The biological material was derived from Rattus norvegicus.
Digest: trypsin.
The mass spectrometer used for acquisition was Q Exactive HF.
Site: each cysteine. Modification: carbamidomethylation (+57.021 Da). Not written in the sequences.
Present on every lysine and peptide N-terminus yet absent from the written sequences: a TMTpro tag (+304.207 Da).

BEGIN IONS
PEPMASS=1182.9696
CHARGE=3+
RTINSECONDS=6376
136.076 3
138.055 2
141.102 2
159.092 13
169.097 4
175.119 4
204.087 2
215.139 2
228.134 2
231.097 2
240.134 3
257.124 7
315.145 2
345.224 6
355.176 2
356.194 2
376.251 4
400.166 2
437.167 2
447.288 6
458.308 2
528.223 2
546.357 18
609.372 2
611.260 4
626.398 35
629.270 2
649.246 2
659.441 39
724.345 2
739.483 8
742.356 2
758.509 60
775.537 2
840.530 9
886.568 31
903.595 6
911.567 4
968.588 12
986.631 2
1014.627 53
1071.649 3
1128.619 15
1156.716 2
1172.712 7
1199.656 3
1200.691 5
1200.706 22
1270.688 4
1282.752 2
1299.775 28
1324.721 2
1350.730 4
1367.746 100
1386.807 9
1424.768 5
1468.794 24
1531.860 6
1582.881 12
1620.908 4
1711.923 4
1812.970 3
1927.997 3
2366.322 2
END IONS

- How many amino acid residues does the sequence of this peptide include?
  Residue count: 31.

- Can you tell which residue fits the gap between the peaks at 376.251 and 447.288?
  The peaks are 71.037 apart, matching alanine (A) with residue mass 71.037.

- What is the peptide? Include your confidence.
  AAVLVQQWVSYADTELTPAACGATLPALGLR - 0.99

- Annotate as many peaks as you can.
  175.119 is y1+ | 345.224 is y3+ | 458.308 is y4+ | 626.398 is y6+ | 739.483 is y7+ | 840.530 is y8+ | 911.567 is y9+ | 968.588 is y10+ | 1128.619 is y11+ | 1199.656 is y12+ | 1270.688 is y13+ | 1367.746 is y14+ | 1468.794 is y15+ | 376.251 is b1+ | 447.288 is b2+ | 546.357 is b3+ | 659.441 is b4+ | 758.509 is b5+ | 886.568 is b6+ | 1014.627 is b7+ | 1200.706 is b8+ | 1299.775 is b9+ | 1386.807 is b10+ | 1620.908 is b12+ | 609.372 is y6-NH3+ | 1350.730 is y14-NH3+ | 1282.752 is b9-NH3+ | 1531.860 is b11-H2O+ | 986.631 is a7+ | 1172.712 is a8+ | 141.102 is internal PA-CO | 169.097 is internal PA | 215.139 is internal LT | 228.134 is internal VQ | 231.097 is internal TE | 240.134 is internal PAA | 257.124 is internal QQ | 315.145 is internal QW | 356.194 is internal VQQ | 400.166 is internal PAAC | 437.167 is internal SYAD | 528.223 is internal PAACGA | 136.076 is immonium Y | 159.092 is immonium W